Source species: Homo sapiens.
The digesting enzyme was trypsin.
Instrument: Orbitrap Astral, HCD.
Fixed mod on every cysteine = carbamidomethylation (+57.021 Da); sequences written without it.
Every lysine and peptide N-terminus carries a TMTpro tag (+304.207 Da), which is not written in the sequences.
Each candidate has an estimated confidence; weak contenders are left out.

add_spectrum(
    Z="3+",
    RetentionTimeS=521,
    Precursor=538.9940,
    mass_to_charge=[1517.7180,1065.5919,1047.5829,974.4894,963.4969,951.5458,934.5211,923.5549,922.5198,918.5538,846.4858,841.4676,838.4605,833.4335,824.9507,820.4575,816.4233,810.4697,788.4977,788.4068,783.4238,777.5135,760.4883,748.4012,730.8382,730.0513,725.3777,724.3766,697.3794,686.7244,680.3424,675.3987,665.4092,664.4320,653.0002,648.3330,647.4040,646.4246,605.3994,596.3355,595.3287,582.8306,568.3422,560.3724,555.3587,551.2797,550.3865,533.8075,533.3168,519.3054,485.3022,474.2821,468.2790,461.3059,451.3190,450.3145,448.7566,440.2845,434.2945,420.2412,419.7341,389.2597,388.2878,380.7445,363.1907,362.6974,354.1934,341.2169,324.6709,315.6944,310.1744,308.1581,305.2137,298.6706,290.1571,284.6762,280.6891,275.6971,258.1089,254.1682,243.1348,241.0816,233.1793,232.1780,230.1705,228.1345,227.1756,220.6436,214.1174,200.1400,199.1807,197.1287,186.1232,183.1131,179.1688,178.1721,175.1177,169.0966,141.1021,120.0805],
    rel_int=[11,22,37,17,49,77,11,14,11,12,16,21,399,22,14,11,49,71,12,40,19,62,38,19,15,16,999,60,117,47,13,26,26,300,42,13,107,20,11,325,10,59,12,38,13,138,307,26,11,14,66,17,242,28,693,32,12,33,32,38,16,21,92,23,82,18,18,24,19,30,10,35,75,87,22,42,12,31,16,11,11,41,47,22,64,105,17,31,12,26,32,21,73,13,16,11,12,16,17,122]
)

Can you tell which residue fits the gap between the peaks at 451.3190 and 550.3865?
The residue mass of valine (V) is 99.0684, which matches the gap of 99.0675.

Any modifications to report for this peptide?
No modifications to list.

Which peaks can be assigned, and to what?
120.0805 -> imm(F), 275.6971 -> y2^2, 305.2137 -> whole tag, 380.7445 -> y4-NH3^2, 389.2597 -> y4^2, 434.2945 -> y1-NH3, 451.3190 -> y1, 533.3168 -> precursor-NH3^3, 550.3865 -> y2, 647.4040 -> y3-NH3, 664.4320 -> y3, 760.4883 -> y4-NH3, 777.5135 -> y4, 810.4697 -> a5, 820.4575 -> b5-H2O, 838.4605 -> b5, 923.5549 -> a6, 951.5458 -> b6, 1047.5829 -> b7-H2O, 1065.5919 -> b7

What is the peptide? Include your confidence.
* TLDFGLNVK (95%)

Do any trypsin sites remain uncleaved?
None.

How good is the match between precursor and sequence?
The mass error is -2.2 ppm, as the calculated m/z is 538.9952.

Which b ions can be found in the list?
b5, b6 and b7.